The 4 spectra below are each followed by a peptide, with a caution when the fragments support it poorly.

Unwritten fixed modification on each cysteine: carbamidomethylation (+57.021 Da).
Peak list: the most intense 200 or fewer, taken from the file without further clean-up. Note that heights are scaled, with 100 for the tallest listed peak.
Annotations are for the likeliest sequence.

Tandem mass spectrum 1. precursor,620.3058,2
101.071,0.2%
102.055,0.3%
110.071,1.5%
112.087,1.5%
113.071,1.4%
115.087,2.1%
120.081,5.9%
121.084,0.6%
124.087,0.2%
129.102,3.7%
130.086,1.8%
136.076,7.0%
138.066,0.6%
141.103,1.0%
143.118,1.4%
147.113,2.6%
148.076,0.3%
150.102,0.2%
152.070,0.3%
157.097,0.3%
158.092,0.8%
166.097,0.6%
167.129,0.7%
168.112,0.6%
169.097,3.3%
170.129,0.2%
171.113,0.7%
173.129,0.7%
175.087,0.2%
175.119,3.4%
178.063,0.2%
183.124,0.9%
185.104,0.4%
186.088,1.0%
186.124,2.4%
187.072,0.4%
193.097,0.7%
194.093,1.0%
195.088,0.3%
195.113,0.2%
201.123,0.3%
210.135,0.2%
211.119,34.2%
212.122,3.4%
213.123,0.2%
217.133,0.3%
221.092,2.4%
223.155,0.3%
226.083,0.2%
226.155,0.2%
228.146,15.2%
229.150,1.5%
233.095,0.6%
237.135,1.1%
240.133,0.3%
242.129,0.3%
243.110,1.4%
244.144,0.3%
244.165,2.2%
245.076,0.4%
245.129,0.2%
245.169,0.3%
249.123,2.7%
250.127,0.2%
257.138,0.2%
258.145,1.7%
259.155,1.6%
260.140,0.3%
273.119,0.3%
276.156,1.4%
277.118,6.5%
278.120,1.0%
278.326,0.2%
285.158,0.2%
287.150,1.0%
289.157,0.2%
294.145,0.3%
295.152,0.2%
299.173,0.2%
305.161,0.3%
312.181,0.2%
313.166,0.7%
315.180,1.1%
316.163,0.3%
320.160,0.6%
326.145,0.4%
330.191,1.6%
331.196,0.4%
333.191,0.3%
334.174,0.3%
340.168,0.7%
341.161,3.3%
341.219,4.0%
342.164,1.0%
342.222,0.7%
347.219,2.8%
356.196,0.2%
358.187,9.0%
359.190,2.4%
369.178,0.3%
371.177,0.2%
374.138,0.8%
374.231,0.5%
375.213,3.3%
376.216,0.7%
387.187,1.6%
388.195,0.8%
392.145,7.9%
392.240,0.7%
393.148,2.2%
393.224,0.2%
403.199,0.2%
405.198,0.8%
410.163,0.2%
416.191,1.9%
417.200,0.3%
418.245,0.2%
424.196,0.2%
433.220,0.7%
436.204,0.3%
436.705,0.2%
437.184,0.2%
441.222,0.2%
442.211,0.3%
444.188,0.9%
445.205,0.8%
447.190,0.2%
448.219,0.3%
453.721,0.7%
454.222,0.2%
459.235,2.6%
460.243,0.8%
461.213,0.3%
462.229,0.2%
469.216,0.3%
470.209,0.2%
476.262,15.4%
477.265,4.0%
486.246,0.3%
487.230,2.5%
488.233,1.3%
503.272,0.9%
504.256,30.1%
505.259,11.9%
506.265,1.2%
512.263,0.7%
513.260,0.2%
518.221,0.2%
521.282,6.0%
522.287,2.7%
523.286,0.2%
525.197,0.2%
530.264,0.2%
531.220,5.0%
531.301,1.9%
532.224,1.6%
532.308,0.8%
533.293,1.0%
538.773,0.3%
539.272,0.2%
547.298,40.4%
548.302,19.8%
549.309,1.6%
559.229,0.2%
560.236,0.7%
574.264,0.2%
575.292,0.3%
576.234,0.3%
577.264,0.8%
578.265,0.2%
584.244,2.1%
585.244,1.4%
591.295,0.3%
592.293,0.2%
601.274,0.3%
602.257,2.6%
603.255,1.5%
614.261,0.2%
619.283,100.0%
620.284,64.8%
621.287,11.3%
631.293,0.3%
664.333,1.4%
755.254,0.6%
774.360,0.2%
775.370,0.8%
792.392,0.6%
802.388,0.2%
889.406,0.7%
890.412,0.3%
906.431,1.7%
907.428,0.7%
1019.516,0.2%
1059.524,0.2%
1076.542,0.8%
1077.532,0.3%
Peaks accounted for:
- 147.113: y1
- 276.156: y2
- 405.198: y3
- 533.293: y4
- 664.333: y5
- 792.392: y6
- 906.431: y7
- 453.721: y7²⁺
- 1019.516: y8
- 1076.542: y9
- 538.773: y9²⁺
- 221.092: b2
- 334.174: b3
- 448.219: b4
- 129.102: y1-H2O
- 130.086: y1-NH3
- 258.145: y2-H2O
- 387.187: y3-H2O
- 775.370: y6-NH3
- 889.406: y7-NH3
- 445.205: y7-NH3²⁺
- 530.264: y9-NH3²⁺
- 316.163: b3-H2O
- 193.097: a2
- 101.071: Imm-Q
- 102.055: Imm-E
- 136.076: Imm-Y
- 454.222: y7²⁺ M+1
- 539.272: y9²⁺ M+1
- 890.412: y7-NH3 M+1
- 907.428: y7 M+1
Candidates, best first:
- YGLNQMKEEK (0.90)
Monoisotopic mass: 1238.5965 Da; Residues the ladder does not order: none

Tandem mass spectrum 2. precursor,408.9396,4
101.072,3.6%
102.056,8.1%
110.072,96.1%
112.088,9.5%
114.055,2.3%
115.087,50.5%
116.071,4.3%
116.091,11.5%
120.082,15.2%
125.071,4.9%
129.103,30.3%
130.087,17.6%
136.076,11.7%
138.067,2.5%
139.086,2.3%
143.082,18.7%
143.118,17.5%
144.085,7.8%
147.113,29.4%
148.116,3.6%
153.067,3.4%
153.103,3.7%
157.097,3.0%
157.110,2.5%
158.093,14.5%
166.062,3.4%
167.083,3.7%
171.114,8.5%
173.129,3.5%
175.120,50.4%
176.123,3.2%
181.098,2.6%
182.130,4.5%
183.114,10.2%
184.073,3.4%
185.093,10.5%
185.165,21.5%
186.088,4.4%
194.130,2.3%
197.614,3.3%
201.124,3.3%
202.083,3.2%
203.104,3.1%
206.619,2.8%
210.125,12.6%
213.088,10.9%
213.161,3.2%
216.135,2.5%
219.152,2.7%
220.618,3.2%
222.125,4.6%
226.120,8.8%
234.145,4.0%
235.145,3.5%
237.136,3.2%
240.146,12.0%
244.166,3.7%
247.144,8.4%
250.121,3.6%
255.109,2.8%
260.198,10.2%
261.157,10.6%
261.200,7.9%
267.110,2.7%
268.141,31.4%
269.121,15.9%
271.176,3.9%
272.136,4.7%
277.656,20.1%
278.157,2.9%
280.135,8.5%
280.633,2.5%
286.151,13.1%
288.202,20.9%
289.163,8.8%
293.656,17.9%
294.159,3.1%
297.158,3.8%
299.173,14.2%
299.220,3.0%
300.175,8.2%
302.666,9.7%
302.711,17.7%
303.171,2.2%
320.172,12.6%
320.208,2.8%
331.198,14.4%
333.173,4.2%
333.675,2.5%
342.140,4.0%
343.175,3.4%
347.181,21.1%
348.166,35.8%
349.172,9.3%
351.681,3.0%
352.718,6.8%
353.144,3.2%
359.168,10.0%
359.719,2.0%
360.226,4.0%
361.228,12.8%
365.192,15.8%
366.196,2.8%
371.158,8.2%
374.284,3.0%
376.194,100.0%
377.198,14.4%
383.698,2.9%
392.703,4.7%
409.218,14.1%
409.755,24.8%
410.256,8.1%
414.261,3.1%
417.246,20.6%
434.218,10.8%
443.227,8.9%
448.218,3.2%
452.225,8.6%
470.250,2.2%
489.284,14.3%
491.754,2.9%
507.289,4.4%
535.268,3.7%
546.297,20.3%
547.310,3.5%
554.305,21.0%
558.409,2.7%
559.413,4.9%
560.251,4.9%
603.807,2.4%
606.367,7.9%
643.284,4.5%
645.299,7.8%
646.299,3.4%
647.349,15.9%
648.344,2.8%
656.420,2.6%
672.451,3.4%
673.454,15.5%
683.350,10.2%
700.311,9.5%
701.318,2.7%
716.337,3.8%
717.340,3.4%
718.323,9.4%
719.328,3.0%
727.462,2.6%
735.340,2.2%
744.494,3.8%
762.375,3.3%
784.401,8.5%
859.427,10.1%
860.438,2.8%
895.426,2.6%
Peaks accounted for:
- 175.120: y1
- 288.202: y2
- 417.246: y3
- 554.305: y4
- 277.656: y4²⁺
- 683.350: y5
- 784.401: y6
- 392.703: y6²⁺
- 443.227: y7²⁺
- 491.754: y8²⁺
- 286.151: b2
- 157.110: y1-H2O
- 158.093: y1-NH3
- 271.176: y2-NH3
- 333.173: y5-H2O²⁺
- 383.698: y6-H2O²⁺
- 434.218: y7-H2O²⁺
- 268.141: b2-H2O
- 269.121: b2-NH3
- 365.192: b3-H2O
- 452.225: b4-H2O
- 376.194: b7-H3PO4²⁺
- 102.056: a1
- 110.072: Imm-H
- 112.088: Imm-R-NH3
- 176.123: y1 M+1
- 278.157: y4²⁺ M+1
- 333.675: y5-H2O²⁺ M+1
- 366.196: b3-H2O M+1
Candidates, best first:
- ERPST(ph)PTTEHELR (0.70)
- ERPS(ph)TPTTEHELR (0.25)

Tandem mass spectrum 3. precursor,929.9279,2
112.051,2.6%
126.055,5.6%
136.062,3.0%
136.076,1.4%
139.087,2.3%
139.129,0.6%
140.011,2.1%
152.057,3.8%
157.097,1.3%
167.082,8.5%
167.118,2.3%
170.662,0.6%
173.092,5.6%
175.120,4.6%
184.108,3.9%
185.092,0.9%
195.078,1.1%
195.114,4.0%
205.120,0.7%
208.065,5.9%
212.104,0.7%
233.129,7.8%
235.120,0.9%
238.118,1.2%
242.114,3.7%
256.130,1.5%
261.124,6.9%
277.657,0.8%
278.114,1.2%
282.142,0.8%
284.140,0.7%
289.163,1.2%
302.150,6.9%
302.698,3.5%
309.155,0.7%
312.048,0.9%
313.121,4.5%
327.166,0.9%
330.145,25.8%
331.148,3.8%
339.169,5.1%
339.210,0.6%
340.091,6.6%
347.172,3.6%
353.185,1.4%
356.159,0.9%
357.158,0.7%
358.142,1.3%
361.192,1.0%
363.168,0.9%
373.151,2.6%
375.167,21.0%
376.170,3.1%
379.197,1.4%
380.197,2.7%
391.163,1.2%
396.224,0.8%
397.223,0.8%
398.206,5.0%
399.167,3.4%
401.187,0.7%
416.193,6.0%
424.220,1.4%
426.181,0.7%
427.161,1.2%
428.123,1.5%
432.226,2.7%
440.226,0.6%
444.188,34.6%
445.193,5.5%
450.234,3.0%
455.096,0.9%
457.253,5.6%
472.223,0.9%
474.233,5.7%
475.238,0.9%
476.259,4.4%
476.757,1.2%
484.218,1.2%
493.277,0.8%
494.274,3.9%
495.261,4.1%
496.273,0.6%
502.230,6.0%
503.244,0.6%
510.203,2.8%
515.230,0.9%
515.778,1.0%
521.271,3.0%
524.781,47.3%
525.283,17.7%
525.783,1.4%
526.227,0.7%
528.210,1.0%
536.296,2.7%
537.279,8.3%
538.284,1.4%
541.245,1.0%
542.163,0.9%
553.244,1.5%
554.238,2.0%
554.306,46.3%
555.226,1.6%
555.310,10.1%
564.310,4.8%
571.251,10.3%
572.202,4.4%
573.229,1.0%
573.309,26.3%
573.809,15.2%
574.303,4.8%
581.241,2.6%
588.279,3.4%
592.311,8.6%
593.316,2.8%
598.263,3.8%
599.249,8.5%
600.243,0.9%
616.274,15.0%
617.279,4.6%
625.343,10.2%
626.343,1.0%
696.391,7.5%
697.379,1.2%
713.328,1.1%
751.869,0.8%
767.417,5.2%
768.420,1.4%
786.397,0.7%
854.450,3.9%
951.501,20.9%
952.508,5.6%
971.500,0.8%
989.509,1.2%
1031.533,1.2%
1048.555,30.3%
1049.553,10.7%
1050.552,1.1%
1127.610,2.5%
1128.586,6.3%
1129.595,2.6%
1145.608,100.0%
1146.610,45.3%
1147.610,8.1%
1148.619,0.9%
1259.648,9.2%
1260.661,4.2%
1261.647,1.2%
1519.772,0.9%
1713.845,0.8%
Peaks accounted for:
- 175.120: y1
- 289.163: y2
- 457.253: y4
- 554.306: y5
- 625.343: y6
- 767.417: y8
- 854.450: y9
- 951.501: y10
- 476.259: y10²⁺
- 1048.555: y11
- 524.781: y11²⁺
- 1145.608: y12
- 573.309: y12²⁺
- 1259.648: y13
- 1519.772: y15
- 173.092: b2
- 340.091: b3
- 440.226: y4-NH3
- 537.279: y5-NH3
- 1031.533: y11-NH3
- 515.778: y11-H2O²⁺
- 1128.586: y12-NH3
- 751.869: y15-NH3²⁺
- 242.114: b3-H3PO4
- 339.169: b4-H3PO4
- 502.230: b5-H3PO4
- 616.274: b6-H3PO4
- 713.328: b7-H3PO4
- 157.097: int. PS-CO
- 167.082: int. PS-H2O
- 167.118: int. PP-CO
- 184.108: int. NP-CO
- 185.092: int. PS
- 195.114: int. PP
- 212.104: int. NP
- 233.129: int. PY-CO
- 238.118: int. PSA-H2O
- 256.130: int. PSA
- 261.124: int. PY
- 278.114: int. YN
- 309.155: int. NPP
- 327.166: int. PSAA
- 353.185: int. PPSA
- 375.167: int. PYN
- 379.197: int. PPPS
- 398.206: int. PSAAA
- 424.220: int. PPSAA
- 428.123: int. S(ph)PY
- 450.234: int. PPPSA
- 472.223: int. PYNP
- 495.261: int. PPSAAA
- 521.271: int. PPPSAA
- 542.163: int. S(ph)PYN
- 136.076: Imm-Y
- 376.170: int. PYN M+1
- 476.757: y10²⁺ M+1
- 525.283: y11²⁺ M+1
- 525.783: y11²⁺ M+2
- 538.284: y5-NH3 M+1
- 555.310: y5 M+1
- 573.809: y12²⁺ M+1
- 617.279: b6-H3PO4 M+1
- 626.343: y6 M+1
- 768.420: y8 M+1
- 952.508: y10 M+1
- 1049.553: y11 M+1
- 1050.552: y11 M+2
- 1129.595: y12-NH3 M+1
- 1146.610: y12 M+1
- 1147.610: y12 M+2
- 1148.619: y12 M+3
- 1260.661: y13 M+1
Candidates, best first:
- TAS(ph)PYNPPPSAAAPPANR (0.98)
Monoisotopic mass: 1857.8411 Da; Residues the ladder does not order: T1-A2, P4-Y5, P15-A16

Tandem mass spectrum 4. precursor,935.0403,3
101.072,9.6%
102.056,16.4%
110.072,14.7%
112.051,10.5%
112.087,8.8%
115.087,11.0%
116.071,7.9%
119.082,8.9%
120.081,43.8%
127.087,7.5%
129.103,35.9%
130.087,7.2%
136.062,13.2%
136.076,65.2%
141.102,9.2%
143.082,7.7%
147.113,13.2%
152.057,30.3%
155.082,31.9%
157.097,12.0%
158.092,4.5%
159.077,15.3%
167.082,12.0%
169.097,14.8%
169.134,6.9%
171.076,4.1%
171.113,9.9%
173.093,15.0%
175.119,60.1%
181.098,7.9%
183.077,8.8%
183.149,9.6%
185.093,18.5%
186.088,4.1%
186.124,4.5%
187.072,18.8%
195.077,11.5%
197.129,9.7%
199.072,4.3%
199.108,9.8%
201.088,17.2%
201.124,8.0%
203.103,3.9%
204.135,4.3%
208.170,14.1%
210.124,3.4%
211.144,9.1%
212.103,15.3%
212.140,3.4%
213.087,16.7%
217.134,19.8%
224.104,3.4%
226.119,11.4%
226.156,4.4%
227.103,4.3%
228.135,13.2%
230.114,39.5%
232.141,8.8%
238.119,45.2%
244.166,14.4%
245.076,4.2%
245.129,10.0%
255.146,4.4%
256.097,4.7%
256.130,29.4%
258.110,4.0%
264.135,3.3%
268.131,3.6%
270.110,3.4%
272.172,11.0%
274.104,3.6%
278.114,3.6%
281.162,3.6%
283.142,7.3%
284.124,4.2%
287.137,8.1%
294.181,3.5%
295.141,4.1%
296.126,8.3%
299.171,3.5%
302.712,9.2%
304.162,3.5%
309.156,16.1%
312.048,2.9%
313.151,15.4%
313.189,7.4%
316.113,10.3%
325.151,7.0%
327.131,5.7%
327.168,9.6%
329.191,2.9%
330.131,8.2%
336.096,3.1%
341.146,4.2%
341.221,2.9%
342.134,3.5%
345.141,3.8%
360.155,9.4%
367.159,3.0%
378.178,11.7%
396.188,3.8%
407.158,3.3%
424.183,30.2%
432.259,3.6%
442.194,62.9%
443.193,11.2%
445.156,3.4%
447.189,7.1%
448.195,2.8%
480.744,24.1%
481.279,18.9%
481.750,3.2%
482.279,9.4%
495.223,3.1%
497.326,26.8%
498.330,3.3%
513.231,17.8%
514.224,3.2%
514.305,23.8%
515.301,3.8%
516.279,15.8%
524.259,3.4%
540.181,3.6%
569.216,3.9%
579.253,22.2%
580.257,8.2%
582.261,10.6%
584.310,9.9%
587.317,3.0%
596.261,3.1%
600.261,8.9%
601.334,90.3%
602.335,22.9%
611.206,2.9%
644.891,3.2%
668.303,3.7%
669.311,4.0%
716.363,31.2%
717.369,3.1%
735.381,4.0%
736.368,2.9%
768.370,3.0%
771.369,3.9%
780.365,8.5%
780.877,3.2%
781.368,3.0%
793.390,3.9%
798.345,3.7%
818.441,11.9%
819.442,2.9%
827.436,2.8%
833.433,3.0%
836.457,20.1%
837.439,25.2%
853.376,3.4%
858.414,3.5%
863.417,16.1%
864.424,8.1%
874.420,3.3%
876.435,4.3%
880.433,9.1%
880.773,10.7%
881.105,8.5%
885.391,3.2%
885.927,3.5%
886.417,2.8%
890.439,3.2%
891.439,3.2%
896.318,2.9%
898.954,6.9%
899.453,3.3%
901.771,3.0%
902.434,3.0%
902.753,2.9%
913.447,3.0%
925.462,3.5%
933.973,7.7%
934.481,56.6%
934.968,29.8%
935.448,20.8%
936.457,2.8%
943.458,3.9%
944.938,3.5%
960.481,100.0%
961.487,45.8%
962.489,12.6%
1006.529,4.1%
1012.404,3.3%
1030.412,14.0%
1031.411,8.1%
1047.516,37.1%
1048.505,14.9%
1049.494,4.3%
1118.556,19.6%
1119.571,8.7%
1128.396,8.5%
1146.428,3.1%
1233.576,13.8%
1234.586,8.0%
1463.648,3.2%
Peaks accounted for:
- 175.119: y1
- 304.162: y2
- 514.305: y4
- 601.334: y5
- 716.363: y6
- 863.417: y7
- 960.481: y8
- 480.744: y8²⁺
- 1047.516: y9
- 524.259: y9²⁺
- 1118.556: y10
- 1233.576: y11
- 780.365: y15²⁺
- 230.114: b2
- 540.181: b4
- 611.206: b5
- 158.092: y1-NH3
- 287.137: y2-NH3
- 584.310: y5-NH3
- 943.458: y8-NH3
- 771.369: y15-H2O²⁺
- 853.376: y16-NH3²⁺
- 212.103: b2-H2O
- 213.087: b2-NH3
- 313.151: b3-H3PO4
- 442.194: b4-H3PO4
- 513.231: b5-H3PO4
- 896.318: b8-H2O
- 127.087: int. PG-CO
- 155.082: int. PG
- 157.097: int. SP-CO
- 159.077: int. GT
- 167.082: int. SP-H2O
- 173.093: int. AT
- 183.077: int. EA-H2O
- 183.149: int. PL-CO
- 185.093: int. SP
- 187.072: int. AD
- 201.088: int. EA
- 211.144: int. PL
- 217.134: int. PF-CO
- 238.119: int. PGT-H2O
- 245.129: int. PF
- 256.130: int. PGT
- 258.110: int. ADA
- 274.104: int. DAS
- 327.168: int. PGTA
- 345.141: int. GTAD
- 360.155: int. PFD
- 447.189: int. SPFD
- 101.072: Imm-Q
- 102.056: Imm-E
- 112.087: Imm-R-NH3
- 120.081: Imm-F
- 136.076: Imm-Y
- 443.193: b4-H3PO4 M+1
- 448.195: int. SPFD M+1
- 602.335: y5 M+1
- 717.369: y6 M+1
- 864.424: y7 M+1
- 961.487: y8 M+1
- 962.489: y8 M+2
- 1234.586: y11 M+1
Candidates, best first:
- TQT(ph)EATSDS(ph)YPGTADASPFDSPLER (0.30)
- TQTEATS(ph)DS(ph)YPGTADASPFDSPLER (0.20)
- TQT(ph)EATS(ph)DSYPGTADASPFDSPLER (0.10)
- TQTEAT(ph)SDS(ph)YPGTADASPFDSPLER (0.10)

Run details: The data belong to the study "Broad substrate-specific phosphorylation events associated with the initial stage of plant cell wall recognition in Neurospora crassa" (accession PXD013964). The sample was sourced from Neurospora crassa. The study asks how Neurospora crassa changes protein phosphorylation in the first minutes after sensing plant cell wall-related sugars. Sucrose-grown wild-type mycelium was starved briefly, then shifted for 2 min to D-galacturonic acid plus L-rhamnose, D-glucose, D-xylose, cellobiose or glucomannodextrins, or kept for 1 h without carbon, with 4 biological replicates. Global proteome and IMAC-enriched phosphoproteome were measured label-free. Digestion of the proteins employed trypsin. For these measurements the instrument was Q Exactive.